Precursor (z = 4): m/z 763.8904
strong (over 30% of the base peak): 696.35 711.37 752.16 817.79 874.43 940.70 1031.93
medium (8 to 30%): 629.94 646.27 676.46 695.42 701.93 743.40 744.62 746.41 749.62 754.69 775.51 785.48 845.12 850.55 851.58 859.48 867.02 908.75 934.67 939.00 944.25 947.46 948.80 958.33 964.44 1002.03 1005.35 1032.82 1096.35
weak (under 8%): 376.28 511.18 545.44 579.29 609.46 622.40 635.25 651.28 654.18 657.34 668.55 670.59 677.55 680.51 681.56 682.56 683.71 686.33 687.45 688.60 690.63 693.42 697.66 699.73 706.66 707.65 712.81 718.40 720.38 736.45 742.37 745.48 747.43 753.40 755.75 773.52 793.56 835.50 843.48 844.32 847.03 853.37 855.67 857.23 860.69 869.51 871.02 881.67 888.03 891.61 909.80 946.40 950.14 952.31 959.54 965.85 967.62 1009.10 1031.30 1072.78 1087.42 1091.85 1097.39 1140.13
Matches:
1. YAGTEIKVEGEELLVMREDDVMAVIDK: secure
Formula: C132H218N32O46S2
Calculated mass: 3051.5144 Da
Error: +5.9 ppm
Bond coverage: 9 of 26
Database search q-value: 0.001
Source protein: Co-chaperonin GroES (groES, A0A1E7YR33)
Species: Acidithiobacillus caldus
Precursor neutral mass: 3051.532 Da
Order not fixed by the main ion series: Y1-I6, K7-V8, G10-E12, L14-V15, M16-E18, M22-K27
Marked peaks:
- y6, 676.46
- y7, 775.51
- y9, 1005.35
- y12 2+, 711.37
- y14 2+, 817.79
- y15 2+, 874.43
- y18 2+, 1031.93
- y19 2+, 1096.35
- b6, 635.25
- b7-NH3, 746.41
- y6 iso1, 677.55
- b7-NH3 iso1, 747.43

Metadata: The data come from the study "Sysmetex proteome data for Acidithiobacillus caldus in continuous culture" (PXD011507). The biological source of the sample is Acidithiobacillus caldus. Sample details: strain: DSM 8584; genome: GCF_000175575.2; setting: axenic continuous culture, 38 °C; medium: Mackintosh basal salt medium with 5 mM potassium tetrathionate, pH 2.0. Digested with trypsin. MS instrument: LTQ Orbitrap Elite | fragmentation: CID. Low-resolution MS/MS; allow 0.5 m/z on fragment masses.